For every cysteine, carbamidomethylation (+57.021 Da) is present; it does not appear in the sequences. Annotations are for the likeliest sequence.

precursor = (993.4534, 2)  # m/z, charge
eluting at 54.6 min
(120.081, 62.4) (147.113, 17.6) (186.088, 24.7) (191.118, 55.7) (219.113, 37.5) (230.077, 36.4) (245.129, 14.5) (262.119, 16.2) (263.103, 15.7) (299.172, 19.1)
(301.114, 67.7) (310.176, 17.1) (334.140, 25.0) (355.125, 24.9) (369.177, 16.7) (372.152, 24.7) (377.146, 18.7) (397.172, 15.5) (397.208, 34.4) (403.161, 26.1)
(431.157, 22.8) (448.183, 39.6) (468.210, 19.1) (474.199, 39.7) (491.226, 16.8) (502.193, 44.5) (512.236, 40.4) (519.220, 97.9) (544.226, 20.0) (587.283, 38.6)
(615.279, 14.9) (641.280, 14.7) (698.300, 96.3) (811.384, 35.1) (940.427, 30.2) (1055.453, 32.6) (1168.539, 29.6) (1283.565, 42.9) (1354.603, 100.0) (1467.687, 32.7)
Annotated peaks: y12 1354.603, b5 519.220, y6 698.300, internal DNA 301.114, imm. F 120.081, a2 191.118, b5-NH3 502.193, y11 1283.565, y4 512.236, b4 448.183, b2 219.113, internal DN 230.077, y7 811.384, y3 397.208, y13 1467.687, y9 1055.453, y8 940.427, y10 1168.539, b3 334.140, internal NA 186.088, b4-NH3 431.157, internal NAI 299.172, internal FDN 377.146, y1 147.113, y2 310.176, a5 491.226, internal FD 263.103, b6-NH3 615.279, y5 641.280
Best candidate: AFDNAIADLDEIGEDSYK
Match confidence: very strong, 99%
Share of listed intensity explained: 81% | Backbone bonds with an ion: 16 of 17 | Observed mass: 1984.892 Da | Order not fixed by the main ion series: A1-F2

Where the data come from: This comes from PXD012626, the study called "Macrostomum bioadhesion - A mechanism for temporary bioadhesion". The sample was prepared from Macrostomum lignano. Conditions of this sample: strain: DV1; material: tail tissue; extract: deglycosylated. Protein digestion was performed with trypsin. Instrument used: Q Exactive. Fragmentation used: HCD.